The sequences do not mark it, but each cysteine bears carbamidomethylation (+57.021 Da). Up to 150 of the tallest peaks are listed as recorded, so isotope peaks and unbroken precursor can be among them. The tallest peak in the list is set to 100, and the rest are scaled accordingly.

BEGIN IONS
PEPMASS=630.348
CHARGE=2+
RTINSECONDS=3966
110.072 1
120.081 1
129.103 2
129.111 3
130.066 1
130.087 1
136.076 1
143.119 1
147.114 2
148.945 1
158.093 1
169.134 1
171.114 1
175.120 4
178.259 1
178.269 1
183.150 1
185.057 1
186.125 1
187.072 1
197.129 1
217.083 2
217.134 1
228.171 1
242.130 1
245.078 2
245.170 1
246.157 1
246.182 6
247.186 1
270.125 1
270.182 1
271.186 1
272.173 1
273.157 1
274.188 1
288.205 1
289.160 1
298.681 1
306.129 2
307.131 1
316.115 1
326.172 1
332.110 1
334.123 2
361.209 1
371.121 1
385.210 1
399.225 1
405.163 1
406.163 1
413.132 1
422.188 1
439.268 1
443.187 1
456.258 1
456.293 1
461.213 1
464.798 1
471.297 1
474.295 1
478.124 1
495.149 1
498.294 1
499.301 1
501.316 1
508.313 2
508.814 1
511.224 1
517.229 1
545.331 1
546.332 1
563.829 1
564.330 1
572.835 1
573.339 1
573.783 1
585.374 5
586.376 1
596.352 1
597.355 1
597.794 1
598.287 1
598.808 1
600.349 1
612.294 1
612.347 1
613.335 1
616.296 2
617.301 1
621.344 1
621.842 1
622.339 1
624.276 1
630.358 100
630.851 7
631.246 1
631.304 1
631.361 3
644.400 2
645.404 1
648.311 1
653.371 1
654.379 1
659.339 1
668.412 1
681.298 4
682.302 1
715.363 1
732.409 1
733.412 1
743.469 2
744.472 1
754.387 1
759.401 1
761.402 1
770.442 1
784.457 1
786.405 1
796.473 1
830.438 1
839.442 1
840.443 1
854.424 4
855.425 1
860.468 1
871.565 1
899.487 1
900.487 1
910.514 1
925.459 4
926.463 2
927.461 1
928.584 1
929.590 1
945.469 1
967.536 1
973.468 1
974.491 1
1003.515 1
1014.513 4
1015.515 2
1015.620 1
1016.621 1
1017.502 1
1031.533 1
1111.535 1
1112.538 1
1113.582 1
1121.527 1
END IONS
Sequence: DESGKVVALDVK - near certain
Calculated monoisotopic mass: 1258.6769 Da
Matched intensity: 21%
Cleavages seen: 11 of 11
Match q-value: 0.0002
Protein: Co-chaperonin GroES (groESch1, Q2KBZ6)
Taxon: Rhizobium etli
Order taken from the database: none
Peak annotations: 147.114 [y(1)]; 246.182 [y(2)]; 361.209 [y(3)]; 474.295 [y(4)]; 545.331 [y(5)]; 644.400 [y(6)]; 743.469 [y(7)]; 871.565 [y(8)]; 928.584 [y(9)]; 464.798 [y(9) 2+]; 1015.620 [y(10)]; 508.313 [y(10) 2+]; 572.835 [y(11) 2+]; 245.078 [b(2)]; 332.110 [b(3)]; 517.229 [b(5)]; 616.296 [b(6)]; 715.363 [b(7)]; 786.405 [b(8)]; 899.487 [b(9)]; 1014.513 [b(10)]; 1113.582 [b(11)]; 129.103 [y(1)-H2O]; 130.087 [y(1)-NH3]; 228.171 [y(2)-H2O]; 563.829 [y(11)-H2O 2+]; 371.121 [b(4)-H2O]; 598.287 [b(6)-H2O]; 217.083 [a(2)]; 621.344 [precursor-H2O 2+]; 270.182 [internal VVA]; 273.157 [internal SGK]; 399.225 [internal VALD]; 247.186 [y(2) 13C]; 508.814 [y(10) 2+ 13C]; 546.332 [y(5) 13C]; 564.330 [y(11)-H2O 2+ 13C]; 573.339 [y(11) 2+ 13C]; 617.301 [b(6) 13C]; 621.842 [precursor-H2O 2+ 13C]; 622.339 [precursor-H2O 2+ 13C2]; 645.404 [y(6) 13C]; 744.472 [y(7) 13C]; 900.487 [b(9) 13C]; 929.590 [y(9) 13C]; 1015.515 [b(10) 13C]; 1016.621 [y(10) 13C]

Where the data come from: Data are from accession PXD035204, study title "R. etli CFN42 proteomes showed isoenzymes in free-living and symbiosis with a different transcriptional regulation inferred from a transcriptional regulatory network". Species sampled: Rhizobium etli CFN 42. Conditions of this sample: strain: CFN42; material: bacteroids from root nodules; setting: symbiosis with Phaseolus vulgaris; time: 18 days post-inoculation. Cleavage enzyme: trypsin. How were the spectra acquired? On LTQ, using HCD.